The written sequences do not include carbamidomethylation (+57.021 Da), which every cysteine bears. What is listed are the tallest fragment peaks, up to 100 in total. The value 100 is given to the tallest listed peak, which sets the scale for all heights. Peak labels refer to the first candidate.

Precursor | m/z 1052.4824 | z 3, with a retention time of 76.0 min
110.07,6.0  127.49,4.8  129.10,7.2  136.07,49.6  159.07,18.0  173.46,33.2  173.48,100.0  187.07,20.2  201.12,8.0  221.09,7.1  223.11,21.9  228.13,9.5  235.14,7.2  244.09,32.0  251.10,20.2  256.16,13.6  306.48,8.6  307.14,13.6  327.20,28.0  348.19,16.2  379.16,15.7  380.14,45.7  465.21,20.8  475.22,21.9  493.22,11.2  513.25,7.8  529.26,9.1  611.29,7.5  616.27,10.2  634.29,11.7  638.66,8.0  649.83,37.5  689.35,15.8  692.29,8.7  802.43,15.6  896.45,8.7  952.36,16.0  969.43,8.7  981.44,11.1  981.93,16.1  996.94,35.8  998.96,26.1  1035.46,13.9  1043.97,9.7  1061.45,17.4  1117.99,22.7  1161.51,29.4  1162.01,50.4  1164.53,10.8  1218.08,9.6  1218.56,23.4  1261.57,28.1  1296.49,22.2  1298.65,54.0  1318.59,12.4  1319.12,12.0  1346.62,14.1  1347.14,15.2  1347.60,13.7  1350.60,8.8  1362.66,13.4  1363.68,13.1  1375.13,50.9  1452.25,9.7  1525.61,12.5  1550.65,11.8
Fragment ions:
mz,ion
307.14,y2 +CK
465.21,y4 +GT
952.36,y8
1296.49,y11 +NTE
996.94,y18 2+
1061.45,y19 2+ +E
1117.99,y20 2+ +I
1161.51,y21 2+ +S
1218.08,y22 2+ +L
1261.57,y23 2+ +S
1346.62,y25 2+ +GL
1375.13,y26 2+ +G
187.07,b2 +DA
244.09,b3 +G
634.29,b7
129.10,y1-H2O
616.27,b7-H2O
159.07,a2
228.13,int GGL
136.07,Imm-Y
1162.01,y21 2+ M+1
Best match: DAGYGGLSLSIEGPSKVDINTEDQEDGTCK
Confidence: probable, 90%
Lower-ranked matches: none
Mods: only the fixed ones
Calculated mass: 3154.4248 Da
Matched intensity: 38%
Backbone bonds with an ion: 14 of 29
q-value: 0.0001
Stretches of unproven order: D1-A2, G6-L7, G13-I19, N20-E22, D23-D26, G27-T28, C29-K30

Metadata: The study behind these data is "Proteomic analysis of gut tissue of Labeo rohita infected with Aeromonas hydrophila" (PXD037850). Sampled organism(s): Labeo rohita. Sample details: material: intestine tissue; treatment: vehicle (PBS injection); time: 48 hours post infection. The proteins were cleaved with trypsin. Fragmentation by HCD; spectra measured on Orbitrap Fusion.